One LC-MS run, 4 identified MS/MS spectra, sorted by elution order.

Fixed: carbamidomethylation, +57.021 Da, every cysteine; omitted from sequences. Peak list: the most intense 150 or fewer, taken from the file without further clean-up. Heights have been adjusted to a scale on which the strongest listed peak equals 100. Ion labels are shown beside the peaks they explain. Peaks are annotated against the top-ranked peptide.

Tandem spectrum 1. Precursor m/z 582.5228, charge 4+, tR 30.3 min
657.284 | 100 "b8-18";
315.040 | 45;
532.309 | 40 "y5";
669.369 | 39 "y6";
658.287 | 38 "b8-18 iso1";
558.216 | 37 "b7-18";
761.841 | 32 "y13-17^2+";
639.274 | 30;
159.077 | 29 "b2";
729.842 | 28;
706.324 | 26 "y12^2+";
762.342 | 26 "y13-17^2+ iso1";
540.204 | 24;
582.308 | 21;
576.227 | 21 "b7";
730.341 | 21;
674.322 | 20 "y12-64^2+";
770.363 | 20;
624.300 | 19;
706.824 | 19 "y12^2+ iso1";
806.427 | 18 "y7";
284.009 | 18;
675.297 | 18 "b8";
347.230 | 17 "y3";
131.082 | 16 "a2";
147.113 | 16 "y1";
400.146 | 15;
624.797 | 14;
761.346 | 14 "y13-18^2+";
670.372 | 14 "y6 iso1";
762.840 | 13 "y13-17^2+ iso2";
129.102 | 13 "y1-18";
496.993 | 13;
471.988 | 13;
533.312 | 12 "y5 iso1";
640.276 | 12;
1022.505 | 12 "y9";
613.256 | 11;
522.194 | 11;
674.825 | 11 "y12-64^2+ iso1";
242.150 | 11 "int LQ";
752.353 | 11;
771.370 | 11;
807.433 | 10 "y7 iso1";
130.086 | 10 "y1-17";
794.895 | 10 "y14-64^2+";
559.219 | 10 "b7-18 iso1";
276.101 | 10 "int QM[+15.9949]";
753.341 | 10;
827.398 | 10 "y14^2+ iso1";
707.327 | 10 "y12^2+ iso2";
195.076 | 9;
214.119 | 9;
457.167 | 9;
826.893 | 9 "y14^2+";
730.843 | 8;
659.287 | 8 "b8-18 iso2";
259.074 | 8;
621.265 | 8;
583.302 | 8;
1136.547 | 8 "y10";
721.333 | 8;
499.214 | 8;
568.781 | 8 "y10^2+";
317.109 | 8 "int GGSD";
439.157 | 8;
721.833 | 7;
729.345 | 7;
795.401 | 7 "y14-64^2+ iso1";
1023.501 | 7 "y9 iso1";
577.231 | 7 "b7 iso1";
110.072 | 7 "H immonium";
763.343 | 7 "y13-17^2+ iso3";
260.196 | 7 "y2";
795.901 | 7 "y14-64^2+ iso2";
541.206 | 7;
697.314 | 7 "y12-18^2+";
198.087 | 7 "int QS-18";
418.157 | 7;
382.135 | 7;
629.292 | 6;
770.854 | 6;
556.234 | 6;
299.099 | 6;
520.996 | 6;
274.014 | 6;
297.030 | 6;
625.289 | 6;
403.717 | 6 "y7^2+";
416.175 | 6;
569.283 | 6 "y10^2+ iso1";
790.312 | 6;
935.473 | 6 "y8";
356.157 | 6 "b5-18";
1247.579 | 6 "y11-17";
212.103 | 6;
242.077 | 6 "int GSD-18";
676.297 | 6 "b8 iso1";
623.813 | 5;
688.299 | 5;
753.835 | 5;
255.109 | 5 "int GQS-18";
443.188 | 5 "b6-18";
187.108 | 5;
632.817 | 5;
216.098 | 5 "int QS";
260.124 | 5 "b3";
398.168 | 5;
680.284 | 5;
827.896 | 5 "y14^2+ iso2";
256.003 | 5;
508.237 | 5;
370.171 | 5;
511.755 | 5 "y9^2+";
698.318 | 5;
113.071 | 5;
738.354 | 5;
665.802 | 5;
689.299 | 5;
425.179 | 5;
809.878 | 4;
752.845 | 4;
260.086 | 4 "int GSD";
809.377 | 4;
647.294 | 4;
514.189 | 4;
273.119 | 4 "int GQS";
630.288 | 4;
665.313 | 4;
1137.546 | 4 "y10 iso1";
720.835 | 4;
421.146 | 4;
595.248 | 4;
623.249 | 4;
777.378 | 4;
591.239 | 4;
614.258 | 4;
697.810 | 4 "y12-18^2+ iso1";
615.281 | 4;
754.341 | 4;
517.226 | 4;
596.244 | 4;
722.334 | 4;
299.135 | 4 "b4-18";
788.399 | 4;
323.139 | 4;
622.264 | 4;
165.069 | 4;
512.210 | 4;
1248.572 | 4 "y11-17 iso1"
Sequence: TGTGGSDVLQM[+15.9949]QNSEHHGQSIK
Reliability: 99%
Alternatives: none in contention
Calculated mass: 2326.0608 Da
Precursor error: +0.6 ppm
Intensity explained: 55%
Bonds covered: 14 of 21
From protein: Zinc finger protein 490 (ZNF490, Q9ULM2)
Protein positions: 30-51
Species: Homo sapiens
Precursor neutral mass: 2326.062 Da
Stretches of unproven order: T1-G2, G4-D7, L9-Q10, M11-Q12, G18-Q19

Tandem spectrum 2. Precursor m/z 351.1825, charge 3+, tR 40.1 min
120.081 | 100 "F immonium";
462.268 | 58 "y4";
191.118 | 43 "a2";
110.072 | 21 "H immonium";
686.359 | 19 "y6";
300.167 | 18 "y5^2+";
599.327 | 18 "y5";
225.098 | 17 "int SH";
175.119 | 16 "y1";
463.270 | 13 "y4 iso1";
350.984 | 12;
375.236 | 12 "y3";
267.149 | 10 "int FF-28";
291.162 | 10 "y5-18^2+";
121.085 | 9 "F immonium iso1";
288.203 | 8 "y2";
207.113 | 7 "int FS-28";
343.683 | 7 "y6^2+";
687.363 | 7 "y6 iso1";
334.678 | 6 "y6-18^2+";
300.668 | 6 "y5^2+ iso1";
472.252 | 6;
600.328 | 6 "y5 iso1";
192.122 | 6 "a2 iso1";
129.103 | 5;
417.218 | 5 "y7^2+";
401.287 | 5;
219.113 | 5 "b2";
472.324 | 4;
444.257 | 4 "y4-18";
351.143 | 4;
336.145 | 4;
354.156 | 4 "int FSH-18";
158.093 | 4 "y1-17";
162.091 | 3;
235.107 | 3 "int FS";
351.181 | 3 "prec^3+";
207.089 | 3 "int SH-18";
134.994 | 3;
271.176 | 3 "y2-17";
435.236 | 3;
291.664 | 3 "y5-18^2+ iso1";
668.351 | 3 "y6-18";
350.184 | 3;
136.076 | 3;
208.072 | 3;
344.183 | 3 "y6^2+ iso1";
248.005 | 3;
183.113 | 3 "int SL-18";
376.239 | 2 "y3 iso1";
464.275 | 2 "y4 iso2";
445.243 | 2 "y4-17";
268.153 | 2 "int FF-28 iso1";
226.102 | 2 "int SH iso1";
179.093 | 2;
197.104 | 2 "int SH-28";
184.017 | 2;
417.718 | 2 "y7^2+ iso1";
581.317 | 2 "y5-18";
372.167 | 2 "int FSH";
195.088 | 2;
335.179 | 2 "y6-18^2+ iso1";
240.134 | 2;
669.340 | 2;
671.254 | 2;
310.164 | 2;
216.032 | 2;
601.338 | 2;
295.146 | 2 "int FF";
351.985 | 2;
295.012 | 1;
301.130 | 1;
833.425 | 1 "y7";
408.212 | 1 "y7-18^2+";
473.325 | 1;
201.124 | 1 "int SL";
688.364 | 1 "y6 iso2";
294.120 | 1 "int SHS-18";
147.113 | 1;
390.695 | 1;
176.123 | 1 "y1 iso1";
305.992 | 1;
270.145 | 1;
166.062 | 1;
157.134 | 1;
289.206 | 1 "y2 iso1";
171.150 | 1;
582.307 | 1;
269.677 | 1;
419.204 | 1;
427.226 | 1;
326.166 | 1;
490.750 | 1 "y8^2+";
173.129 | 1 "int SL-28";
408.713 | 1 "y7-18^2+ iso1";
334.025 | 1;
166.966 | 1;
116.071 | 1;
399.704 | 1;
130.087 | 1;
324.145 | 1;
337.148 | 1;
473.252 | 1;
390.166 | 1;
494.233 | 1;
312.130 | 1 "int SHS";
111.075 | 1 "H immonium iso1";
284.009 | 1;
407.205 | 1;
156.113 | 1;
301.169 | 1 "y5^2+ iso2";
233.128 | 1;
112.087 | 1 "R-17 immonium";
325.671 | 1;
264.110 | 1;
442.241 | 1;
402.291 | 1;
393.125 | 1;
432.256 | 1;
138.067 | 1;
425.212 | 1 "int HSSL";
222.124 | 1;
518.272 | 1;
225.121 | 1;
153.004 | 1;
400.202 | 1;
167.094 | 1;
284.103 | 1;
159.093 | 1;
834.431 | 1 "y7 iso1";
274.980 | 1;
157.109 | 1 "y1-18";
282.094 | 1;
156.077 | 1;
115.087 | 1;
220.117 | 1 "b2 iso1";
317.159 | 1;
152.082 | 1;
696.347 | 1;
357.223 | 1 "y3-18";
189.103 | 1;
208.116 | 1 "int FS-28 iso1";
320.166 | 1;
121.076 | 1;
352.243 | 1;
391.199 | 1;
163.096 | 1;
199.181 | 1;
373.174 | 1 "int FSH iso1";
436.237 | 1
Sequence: AFFSHSSLR
Reliability: 99%
Alternatives: none in contention
Calculated mass: 1050.5247 Da
Precursor error: +0.9 ppm
Intensity explained: 80%
Bonds covered: 8 of 8
From protein: Zinc finger protein 490 (ZNF490, Q9ULM2)
Protein positions: 342-350
Species: Homo sapiens
Precursor neutral mass: 1050.526 Da
Stretches of unproven order: none

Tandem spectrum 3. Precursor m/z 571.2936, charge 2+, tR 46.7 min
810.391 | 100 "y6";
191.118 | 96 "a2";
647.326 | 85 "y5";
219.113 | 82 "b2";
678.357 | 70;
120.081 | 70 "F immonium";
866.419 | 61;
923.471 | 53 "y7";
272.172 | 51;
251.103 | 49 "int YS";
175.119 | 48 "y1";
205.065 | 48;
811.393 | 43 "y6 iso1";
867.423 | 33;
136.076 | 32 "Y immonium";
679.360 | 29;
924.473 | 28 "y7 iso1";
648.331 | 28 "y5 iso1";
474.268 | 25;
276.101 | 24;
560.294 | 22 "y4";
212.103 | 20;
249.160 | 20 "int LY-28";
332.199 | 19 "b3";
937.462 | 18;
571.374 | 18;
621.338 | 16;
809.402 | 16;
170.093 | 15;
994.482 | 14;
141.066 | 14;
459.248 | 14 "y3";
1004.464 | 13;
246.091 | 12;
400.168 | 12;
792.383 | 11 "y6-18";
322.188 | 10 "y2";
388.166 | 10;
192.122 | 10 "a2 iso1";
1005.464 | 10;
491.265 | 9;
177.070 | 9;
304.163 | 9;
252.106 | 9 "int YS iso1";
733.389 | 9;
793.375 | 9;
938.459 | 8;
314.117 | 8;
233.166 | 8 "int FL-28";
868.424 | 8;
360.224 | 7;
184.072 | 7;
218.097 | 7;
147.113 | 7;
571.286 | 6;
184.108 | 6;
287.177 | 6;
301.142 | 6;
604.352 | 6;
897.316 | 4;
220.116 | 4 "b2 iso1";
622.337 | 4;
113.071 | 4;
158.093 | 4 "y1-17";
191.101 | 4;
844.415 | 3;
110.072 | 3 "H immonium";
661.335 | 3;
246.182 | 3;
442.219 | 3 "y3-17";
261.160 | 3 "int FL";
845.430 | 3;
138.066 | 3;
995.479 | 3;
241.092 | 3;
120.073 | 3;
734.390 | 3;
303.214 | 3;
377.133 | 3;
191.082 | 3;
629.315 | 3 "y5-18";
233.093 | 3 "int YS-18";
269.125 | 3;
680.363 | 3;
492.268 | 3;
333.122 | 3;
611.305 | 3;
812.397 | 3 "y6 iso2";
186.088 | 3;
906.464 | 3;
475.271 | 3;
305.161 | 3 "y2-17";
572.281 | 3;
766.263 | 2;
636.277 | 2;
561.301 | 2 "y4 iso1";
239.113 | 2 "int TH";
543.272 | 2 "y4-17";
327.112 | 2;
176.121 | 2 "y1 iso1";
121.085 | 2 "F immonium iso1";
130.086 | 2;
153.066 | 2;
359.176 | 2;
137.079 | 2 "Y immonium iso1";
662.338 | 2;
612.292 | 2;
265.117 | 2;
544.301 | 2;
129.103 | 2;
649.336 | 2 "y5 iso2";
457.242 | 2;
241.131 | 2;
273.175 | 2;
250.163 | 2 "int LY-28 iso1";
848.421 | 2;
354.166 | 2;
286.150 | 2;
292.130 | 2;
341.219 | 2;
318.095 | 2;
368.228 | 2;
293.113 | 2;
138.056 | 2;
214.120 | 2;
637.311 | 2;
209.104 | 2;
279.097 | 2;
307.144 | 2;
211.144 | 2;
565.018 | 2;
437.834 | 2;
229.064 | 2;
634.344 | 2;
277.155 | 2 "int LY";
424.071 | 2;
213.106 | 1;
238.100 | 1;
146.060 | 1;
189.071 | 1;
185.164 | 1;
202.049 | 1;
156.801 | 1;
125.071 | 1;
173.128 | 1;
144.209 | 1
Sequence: AFLYSTHFR
Reliability: 99%
Alternatives: none in contention
Calculated mass: 1140.5716 Da
Precursor error: +0.9 ppm
Intensity explained: 52%
Bonds covered: 7 of 8
From protein: Zinc finger protein 490 (ZNF490, Q9ULM2)
Protein positions: 426-434
Species: Homo sapiens
Precursor neutral mass: 1140.573 Da
Stretches of unproven order: A1-F2

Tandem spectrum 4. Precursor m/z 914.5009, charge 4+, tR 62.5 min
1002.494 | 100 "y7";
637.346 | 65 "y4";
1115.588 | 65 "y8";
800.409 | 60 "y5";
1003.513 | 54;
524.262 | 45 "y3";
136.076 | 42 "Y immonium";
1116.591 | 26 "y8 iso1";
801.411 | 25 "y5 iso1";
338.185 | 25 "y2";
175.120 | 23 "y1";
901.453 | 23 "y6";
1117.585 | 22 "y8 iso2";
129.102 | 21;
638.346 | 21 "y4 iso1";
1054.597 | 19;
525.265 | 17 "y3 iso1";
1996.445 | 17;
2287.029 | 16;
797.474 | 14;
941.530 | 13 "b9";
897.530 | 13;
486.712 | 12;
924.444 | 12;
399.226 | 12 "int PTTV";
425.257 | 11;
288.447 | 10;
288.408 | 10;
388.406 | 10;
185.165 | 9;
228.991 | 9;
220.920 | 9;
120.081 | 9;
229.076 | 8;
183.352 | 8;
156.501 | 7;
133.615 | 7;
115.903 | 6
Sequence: KPTTVSIDVIVYAILNVDEKNQVLTTYIWYR
Reliability: 90%
Alternatives: none in contention
Calculated mass: 3653.9709 Da
Precursor error: +1.0 ppm
Intensity explained: 67%
Bonds covered: 9 of 30
From protein: 5-hydroxytryptamine receptor 3A (HTR3A, P46098)
Protein positions: 57-87
Species: Homo sapiens
Precursor neutral mass: 3653.974 Da
Stretches of unproven order: K1-V9, I10-V23

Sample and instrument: The sample originates from Homo sapiens. The digestion used trypsin. How were the ions fragmented? By HCD.